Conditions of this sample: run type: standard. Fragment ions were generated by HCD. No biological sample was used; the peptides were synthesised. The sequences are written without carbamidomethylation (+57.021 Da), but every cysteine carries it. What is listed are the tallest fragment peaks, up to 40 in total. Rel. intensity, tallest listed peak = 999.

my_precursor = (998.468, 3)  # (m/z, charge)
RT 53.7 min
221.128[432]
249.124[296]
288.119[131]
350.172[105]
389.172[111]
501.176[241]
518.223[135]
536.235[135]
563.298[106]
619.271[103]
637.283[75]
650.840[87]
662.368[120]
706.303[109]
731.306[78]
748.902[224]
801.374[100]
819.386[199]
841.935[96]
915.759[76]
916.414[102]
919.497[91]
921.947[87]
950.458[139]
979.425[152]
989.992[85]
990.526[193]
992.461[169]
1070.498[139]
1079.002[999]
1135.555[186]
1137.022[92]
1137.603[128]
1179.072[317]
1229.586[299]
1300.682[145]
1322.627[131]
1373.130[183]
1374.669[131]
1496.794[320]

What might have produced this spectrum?
TFTGETSLCPGCGEPVYFAEKVMSLGR 99%

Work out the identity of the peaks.
1079.002,y19++
221.128,a2+
1496.794,y13+
1179.072,y21++
1229.586,y22++
249.124,b2+
501.176,PGCGE internal
748.902,y13++
819.386,b8-H2O+
1135.555,y20++
1373.130,y25++
992.461,precursor-H2O+++
979.425,b9-H2O+
1300.682,y11+
950.458,y17++
1070.498,y19-NH3++
536.235,b5+
518.223,b5-H2O+
288.119,TGE internal
1322.627,y24++
1137.603,y10+
662.368,y6+
706.303,b7-H2O+
563.298,y5+
350.172,b3+
619.271,b6-H2O+
841.935,y15++
919.497,y8+
650.840,y11++
921.947,y16++
989.992,y18-H2O++
915.759,y25+++
637.283,b6+